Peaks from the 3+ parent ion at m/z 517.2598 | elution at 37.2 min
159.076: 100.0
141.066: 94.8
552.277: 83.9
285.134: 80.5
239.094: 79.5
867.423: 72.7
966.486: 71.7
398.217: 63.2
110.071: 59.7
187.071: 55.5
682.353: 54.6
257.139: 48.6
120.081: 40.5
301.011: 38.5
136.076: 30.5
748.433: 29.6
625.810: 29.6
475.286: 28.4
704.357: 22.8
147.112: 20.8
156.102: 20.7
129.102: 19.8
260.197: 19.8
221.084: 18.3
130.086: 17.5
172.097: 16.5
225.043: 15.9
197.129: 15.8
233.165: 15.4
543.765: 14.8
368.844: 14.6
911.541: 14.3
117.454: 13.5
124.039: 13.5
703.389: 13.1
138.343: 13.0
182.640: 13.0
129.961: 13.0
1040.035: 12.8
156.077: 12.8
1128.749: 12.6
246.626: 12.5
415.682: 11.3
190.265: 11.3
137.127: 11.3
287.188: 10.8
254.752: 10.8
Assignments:
| m/z | ion |
|---|---|
| 159.076 | a2 |
| 552.277 | y9++ |
| 285.134 | int(FH) |
| 867.423 | y7 |
| 966.486 | y8 |
| 398.217 | int(IFH) |
| 110.071 | imm(H) |
| 187.071 | b2 |
| 682.353 | y11++ |
| 257.139 | int(FH-CO) |
| 120.081 | imm(F) |
| 136.076 | imm(Y) |
| 625.810 | y10++ |
| 475.286 | y4 |
| 704.357 | y6 |
| 147.112 | y1 |
| 129.102 | y1-H2O |
| 260.197 | y2 |
| 130.086 | y1-NH3 |
| 543.765 | y9-NH3++ |
Rank 1: GEIFHVYNDSQLK, very strong, 99%
Modified residues: none | Calculated monoisotopic mass: 1548.7573 Da | Precursor mass error: +0.2 ppm | Matched intensity: 63% | Bonds covered: 9 of 12

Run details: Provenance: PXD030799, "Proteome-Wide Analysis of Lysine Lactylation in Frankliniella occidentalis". Taxonomy: Frankliniella sp. BIOUG14947-G11. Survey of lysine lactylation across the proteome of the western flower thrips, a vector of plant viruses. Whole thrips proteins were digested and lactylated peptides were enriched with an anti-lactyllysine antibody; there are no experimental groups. Digestion protease: trypsin. Instrument: Q Exactive HF; fragmentation: HCD.